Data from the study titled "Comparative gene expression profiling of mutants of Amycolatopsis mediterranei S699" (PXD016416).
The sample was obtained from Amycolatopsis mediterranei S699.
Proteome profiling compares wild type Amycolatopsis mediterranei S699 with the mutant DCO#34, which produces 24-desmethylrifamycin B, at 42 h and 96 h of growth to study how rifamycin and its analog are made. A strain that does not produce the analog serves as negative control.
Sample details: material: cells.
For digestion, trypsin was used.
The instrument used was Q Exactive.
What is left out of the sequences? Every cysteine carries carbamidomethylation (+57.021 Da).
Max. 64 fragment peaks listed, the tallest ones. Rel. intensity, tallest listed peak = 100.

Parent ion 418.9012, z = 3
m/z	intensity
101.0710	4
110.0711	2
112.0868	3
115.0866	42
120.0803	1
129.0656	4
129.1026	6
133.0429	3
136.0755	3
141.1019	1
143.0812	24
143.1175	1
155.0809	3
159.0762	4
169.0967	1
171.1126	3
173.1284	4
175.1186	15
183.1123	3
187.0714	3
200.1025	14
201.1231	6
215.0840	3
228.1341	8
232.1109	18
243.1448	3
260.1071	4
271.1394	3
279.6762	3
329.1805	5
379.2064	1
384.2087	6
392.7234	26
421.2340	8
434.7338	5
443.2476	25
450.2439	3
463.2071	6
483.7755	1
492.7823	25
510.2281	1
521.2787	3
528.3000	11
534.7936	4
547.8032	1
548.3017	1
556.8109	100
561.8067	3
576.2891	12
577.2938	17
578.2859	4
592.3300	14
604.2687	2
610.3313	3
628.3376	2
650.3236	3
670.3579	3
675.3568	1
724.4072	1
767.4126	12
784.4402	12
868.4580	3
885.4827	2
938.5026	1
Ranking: {"AAGAVTPEQVRR": "99%"}
Modified residues: none
Chemical formula: C52H91N19O17
Error: -1.8 ppm
Bond coverage: 8 of 11
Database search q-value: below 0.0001
Measured neutral mass: 1253.682 Da
Residues whose order the peaks leave open: P7-E8, Q9-R11
Identified fragments: 175.1186 = y1 | 279.6762 = y4++ | 784.4402 = y6 | 392.7234 = y6++ | 885.4827 = y7 | 443.2476 = y7++ | 492.7823 = y8++ | 528.3000 = y9++ | 556.8109 = y10++ | 592.3300 = y11++ | 143.0812 = b2 | 200.1025 = b3 | 271.1394 = b4 | 670.3579 = y5-NH3 | 767.4126 = y6-NH3 | 384.2087 = y6-NH3++ | 868.4580 = y7-NH3 | 434.7338 = y7-NH3++ | 483.7755 = y8-H2O++ | 547.8032 = y10-H2O++ | 548.3017 = y10-NH3++ | 115.0866 = a2 | 243.1448 = a4 | 129.0656 = AG internal | 143.1175 = AV-CO internal | 171.1126 = AV internal | 173.1284 = VT-CO internal | 183.1123 = VT-H2O internal | 201.1231 = VT internal | 228.1341 = QV internal | 329.1805 = GAVT internal | 610.3313 = PEQVR internal | 101.0710 = imm. Q | 112.0868 = imm. R-NH3